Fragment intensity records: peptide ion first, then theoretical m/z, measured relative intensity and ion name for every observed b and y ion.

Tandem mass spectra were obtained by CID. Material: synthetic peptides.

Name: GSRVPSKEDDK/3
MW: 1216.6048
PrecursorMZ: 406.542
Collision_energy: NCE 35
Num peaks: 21
145.061 1 b2
147.113 10 y1
200.619 1 b4++
249.145 1 b5++
253.608 1 y4++
262.140 36 y2
301.162 3 b3
317.656 2 y5++
356.709 2 b7++
361.172 1 y6++
377.167 2 y3
400.230 23 b4
459.232 1 y8++
478.743 100 b9++
497.283 1 b5
506.209 8 y4
537.283 28 y9++
584.315 6 b6
634.304 1 y5
712.410 1 b7
721.336 1 y6

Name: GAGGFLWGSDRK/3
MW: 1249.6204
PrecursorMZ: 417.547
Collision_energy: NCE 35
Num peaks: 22
129.066 3 b2
147.113 1 y1
152.111 1 y2++
186.087 1 b3
209.624 1 y3++
243.109 1 b4
253.140 1 y4++
281.651 1 y5++
303.214 1 y2
390.177 1 b5
431.233 3 y7++
503.261 1 b6
504.767 2 y8++
505.273 2 y4
533.277 3 y9++
552.765 1 b11++
561.788 100 y10++
562.294 100 y5
597.307 1 y11++
689.341 1 b7
746.362 1 b8
948.421 1 b10

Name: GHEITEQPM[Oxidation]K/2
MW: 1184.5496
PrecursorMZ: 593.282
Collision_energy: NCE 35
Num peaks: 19
195.088 67 b2
269.635 13 b5++
324.130 77 b3
334.156 10 b6++
391.201 73 y3
431.721 8 y7++
437.214 63 b4
496.242 17 y8++
519.260 95 y4
520.229 97 b9++
538.262 62 b5
648.302 15 y5
667.305 81 b6
749.350 69 y6
795.363 49 b7
862.434 89 y7
892.416 5 b8
991.477 100 y8
1039.451 67 b9

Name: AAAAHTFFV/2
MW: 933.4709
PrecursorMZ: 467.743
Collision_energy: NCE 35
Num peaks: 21
143.081 4 b2
211.611 1 b5++
214.119 2 b3
265.155 38 y2
285.156 1 b4
325.668 1 y5++
335.669 1 b7++
361.187 1 y6++
396.706 13 y7++
409.203 68 b8++
412.223 2 y3
422.215 5 b5
432.224 3 y8++
513.271 2 y4
523.262 3 b6
650.330 2 y5
670.331 48 b7
721.367 6 y6
792.404 29 y7
817.399 100 b8
863.441 1 y8

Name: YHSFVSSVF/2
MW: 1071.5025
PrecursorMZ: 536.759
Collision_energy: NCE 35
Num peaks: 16
166.086 29 y1
265.155 11 y2
268.119 1 b4++
301.130 2 b2
352.187 3 y3
388.162 1 b3
404.685 3 b7++
439.219 13 y4
454.219 100 b8++
455.227 1 y8++
634.298 20 b5
685.356 1 y6
721.330 8 b6
772.388 2 y7
808.362 15 b7
907.431 98 b8

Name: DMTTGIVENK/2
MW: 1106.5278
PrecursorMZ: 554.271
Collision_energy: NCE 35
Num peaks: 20
247.075 23 b2
261.156 12 y2
330.190 4 y6++
348.122 19 b3
380.714 1 y7++
390.198 25 y3
431.237 42 y8++
449.170 7 b4
489.267 52 y4
496.758 3 y9++
506.192 6 b5
602.351 15 y5
619.276 31 b6
659.372 53 y6
718.344 23 b7
760.420 56 y7
847.387 11 b8
861.468 100 y8
961.430 5 b9
992.508 1 y9

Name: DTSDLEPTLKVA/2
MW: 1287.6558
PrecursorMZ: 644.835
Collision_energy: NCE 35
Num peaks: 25
189.123 3 y2
217.082 2 b2
304.114 1 b3
317.218 14 y3
379.226 1 y7++
419.141 5 b4
430.302 4 y4
493.282 1 y9++
531.350 3 y5
532.225 17 b5
536.798 4 y10++
550.777 26 b10++
587.322 20 y11++
600.311 100 b11++
628.403 50 y6
661.268 47 b6
757.445 13 y7
758.320 5 b7
859.368 3 b8
870.529 4 y8
972.452 35 b9
985.556 2 y9
1072.589 7 y10
1100.547 53 b10
1199.615 1 b11

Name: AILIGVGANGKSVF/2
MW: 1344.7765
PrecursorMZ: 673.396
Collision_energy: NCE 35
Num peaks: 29
265.155 2 y2
298.213 1 b3
352.187 2 y3
361.695 1 y7++
390.206 1 y8++
411.297 4 b4
468.251 1 y10++
468.318 1 b5
480.282 1 y4
497.806 2 b11++
524.793 11 y11++
537.303 5 y5
541.322 38 b12++
567.386 17 b6
590.856 100 b13++
624.408 21 b7
651.346 45 y6
695.445 2 b8
722.383 2 y7
779.405 6 y8
809.488 6 b9
866.509 1 b10
878.473 2 y9
935.495 6 y10
994.604 6 b11
1048.579 2 y11
1081.636 12 b12
1161.663 1 y12
1180.705 9 b13

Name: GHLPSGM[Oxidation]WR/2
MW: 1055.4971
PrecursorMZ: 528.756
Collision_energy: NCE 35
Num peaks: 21
175.119 1 y1
195.088 24 b2
275.143 1 b6++
283.131 1 y4++
308.172 55 b3
326.647 1 y5++
361.198 1 y2
375.174 1 y6++
405.224 1 b4
431.716 4 y7++
441.700 1 b8++
492.257 1 b5
500.245 2 y8++
508.234 1 y3
549.278 1 b6
565.255 1 y4
652.287 1 y5
696.313 1 b7
749.340 100 y6
862.424 22 y7
882.393 1 b8

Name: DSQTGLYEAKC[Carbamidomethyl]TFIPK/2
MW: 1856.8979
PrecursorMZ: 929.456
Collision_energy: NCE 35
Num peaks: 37
331.125 1 b3
357.250 8 y3
432.173 3 b4
489.194 3 b5
504.318 4 y4
547.262 1 b10++
547.289 1 y9++
602.278 9 b6
605.366 8 y5
627.277 2 b11++
628.821 2 y10++
685.363 4 y11++
713.874 8 y12++
751.335 10 b13++
764.397 26 y13++
765.341 39 b7
765.396 39 y6
807.877 3 b14++
828.427 11 y14++
856.403 2 b15++
871.943 93 y15++
893.491 25 y7
894.384 23 b8
964.528 31 y8
965.421 35 b9
1093.516 41 b10
1093.571 41 y9
1253.547 5 b11
1256.634 55 y10
1354.594 6 b12
1369.718 9 y11
1426.740 15 y12
1501.663 17 b13
1527.788 7 y13
1614.747 100 b14
1711.800 1 b15
1742.878 1 y15

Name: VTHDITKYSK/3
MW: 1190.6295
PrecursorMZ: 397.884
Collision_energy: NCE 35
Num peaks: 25
147.113 2 y1
169.595 1 b3++
199.108 1 y3++
201.123 15 b2
227.108 1 b4++
234.145 2 y2
263.155 1 y4++
313.679 1 y5++
334.174 1 b6++
338.182 1 b3
370.221 26 y6++
398.222 1 b7++
427.735 6 y7++
453.209 11 b4
479.753 2 b8++
496.264 100 y8++
523.269 4 b9++
525.303 3 y4
546.788 56 y9++
566.293 1 b5
626.351 2 y5
667.341 3 b6
739.435 2 y6
795.436 1 b7
854.462 2 y7

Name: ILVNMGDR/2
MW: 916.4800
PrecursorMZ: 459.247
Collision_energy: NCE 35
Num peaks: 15
175.119 3 y1
227.175 58 b2
290.146 1 y2
326.244 44 b3
346.163 7 y6++
347.167 13 y3
402.705 3 y7++
440.287 3 b4
478.208 8 y4
571.327 5 b5
592.251 33 y5
628.349 2 b6
691.319 100 y6
743.376 1 b7
804.403 7 y7

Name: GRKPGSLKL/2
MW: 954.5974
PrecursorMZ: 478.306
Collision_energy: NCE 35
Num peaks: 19
214.130 2 b2
220.142 1 b4++
259.171 1 y5++
260.197 6 y2
292.169 1 b6++
342.225 5 b3
348.711 6 b7++
373.281 1 y3
412.759 100 b8++
439.278 1 b4
449.795 1 y8++
460.313 11 y4
496.299 1 b5
517.334 1 y5
583.331 1 b6
614.387 3 y6
696.415 25 b7
742.482 2 y7
824.510 1 b8

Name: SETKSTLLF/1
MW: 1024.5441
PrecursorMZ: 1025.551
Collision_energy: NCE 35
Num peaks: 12
318.130 1 b3
392.254 1 y3
446.225 2 b4
493.302 1 y4
533.257 7 b5
580.334 1 y5
634.304 6 b6
708.429 5 y6
747.388 46 b7
809.477 17 y7
860.472 100 b8
938.519 1 y8